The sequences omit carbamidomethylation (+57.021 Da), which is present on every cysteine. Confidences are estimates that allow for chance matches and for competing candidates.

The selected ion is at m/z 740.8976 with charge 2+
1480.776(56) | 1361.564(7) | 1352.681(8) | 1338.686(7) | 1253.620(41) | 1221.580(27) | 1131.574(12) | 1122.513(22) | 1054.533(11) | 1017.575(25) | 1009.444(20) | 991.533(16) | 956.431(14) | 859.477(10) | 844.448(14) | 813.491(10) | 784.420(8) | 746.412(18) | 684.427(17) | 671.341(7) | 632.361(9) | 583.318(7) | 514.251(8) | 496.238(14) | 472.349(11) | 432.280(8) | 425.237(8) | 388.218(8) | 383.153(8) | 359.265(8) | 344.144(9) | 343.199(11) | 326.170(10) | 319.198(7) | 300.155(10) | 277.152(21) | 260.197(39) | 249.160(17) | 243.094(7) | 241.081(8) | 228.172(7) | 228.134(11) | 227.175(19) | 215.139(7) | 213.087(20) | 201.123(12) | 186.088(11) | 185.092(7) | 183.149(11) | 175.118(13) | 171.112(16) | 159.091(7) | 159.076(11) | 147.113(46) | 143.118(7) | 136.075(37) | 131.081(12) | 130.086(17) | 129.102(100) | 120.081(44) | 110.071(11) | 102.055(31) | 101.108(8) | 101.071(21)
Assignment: KVDFFCPDIVIK (prob. 99%)
Calculated monoisotopic mass: 1479.7796 Da
Bond coverage: 10 of 11
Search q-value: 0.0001
Protein: Chromosomal protein D1 (si:ch211-288g17.3, A3KPI6)
Position in protein: 49-60
Assignments:
1480.776(56) "prec+" | 1361.564(7) "?" | 1352.681(8) "y11+" | 1338.686(7) "?" | 1253.620(41) "y10+" | 1221.580(27) "b10+" | 1131.574(12) "?" | 1122.513(22) "b9+" | 1054.533(11) "?" | 1017.575(25) "?" | 1009.444(20) "b8+" | 991.533(16) "y8+" | 956.431(14) "?" | 859.477(10) "?" | 844.448(14) "y7+" | 813.491(10) "?" | 784.420(8) "?" | 746.412(18) "?" | 684.427(17) "y6+" | 671.341(7) "?" | 632.361(9) "?" | 583.318(7) "?" | 514.251(8) "?" | 496.238(14) "?" | 472.349(11) "y4+" | 432.280(8) "?" | 425.237(8) "internal PDIV" | 388.218(8) "?" | 383.153(8) "?" | 359.265(8) "y3+" | 344.144(9) "?" | 343.199(11) "b3+" | 326.170(10) "b3-NH3+" | 319.198(7) "?" | 300.155(10) "?" | 277.152(21) "?" | 260.197(39) "y2+" | 249.160(17) "?" | 243.094(7) "?" | 241.081(8) "?" | 228.172(7) "b2+" | 228.134(11) "?" | 227.175(19) "?" | 215.139(7) "?" | 213.087(20) "?" | 201.123(12) "?" | 186.088(11) "?" | 185.092(7) "?" | 183.149(11) "?" | 175.118(13) "?" | 171.112(16) "?" | 159.091(7) "?" | 159.076(11) "?" | 147.113(46) "y1+" | 143.118(7) "?" | 136.075(37) "?" | 131.081(12) "?" | 130.086(17) "y1-NH3+" | 129.102(100) "y1-H2O+" | 120.081(44) "imm F" | 110.071(11) "?" | 102.055(31) "?" | 101.108(8) "a1+" | 101.071(21) "?"

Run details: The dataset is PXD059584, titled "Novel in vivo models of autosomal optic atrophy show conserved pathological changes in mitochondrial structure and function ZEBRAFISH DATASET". The sample comes from Danio rerio. Digest: trypsin. Spectra were acquired on Q Exactive. Where isotope peaks gave a fragment's charge, it was converted to its singly charged m/z.